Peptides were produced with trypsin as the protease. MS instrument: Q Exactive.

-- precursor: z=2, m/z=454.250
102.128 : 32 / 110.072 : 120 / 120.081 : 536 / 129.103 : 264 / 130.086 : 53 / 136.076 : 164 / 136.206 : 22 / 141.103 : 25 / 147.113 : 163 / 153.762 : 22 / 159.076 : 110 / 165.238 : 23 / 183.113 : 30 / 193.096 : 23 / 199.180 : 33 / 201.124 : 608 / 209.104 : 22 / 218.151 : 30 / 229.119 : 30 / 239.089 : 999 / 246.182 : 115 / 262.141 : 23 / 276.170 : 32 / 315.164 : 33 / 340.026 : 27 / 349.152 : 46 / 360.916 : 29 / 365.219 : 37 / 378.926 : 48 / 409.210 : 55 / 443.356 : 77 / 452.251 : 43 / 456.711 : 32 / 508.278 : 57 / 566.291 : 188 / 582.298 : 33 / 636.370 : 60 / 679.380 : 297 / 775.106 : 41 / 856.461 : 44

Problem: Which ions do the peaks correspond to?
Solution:
* 120.081 = F immonium
* 129.103 = y1-H2O
* 130.086 = y1-NH3
* 147.113 = y1
* 201.124 = a2
* 218.151 = y2
* 229.119 = b2
* 349.152 = int. NSF
* 365.219 = y3
* 452.251 = y4
* 566.291 = y5
* 679.380 = y6

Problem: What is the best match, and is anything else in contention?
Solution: DLINSFAK (0.99)

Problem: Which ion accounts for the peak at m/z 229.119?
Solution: m/z 229.119 represents b2, namely the first 2 residues (DL), charge 1+.

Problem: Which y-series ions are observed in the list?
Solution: y1, y2, y3, y4, y5 and y6.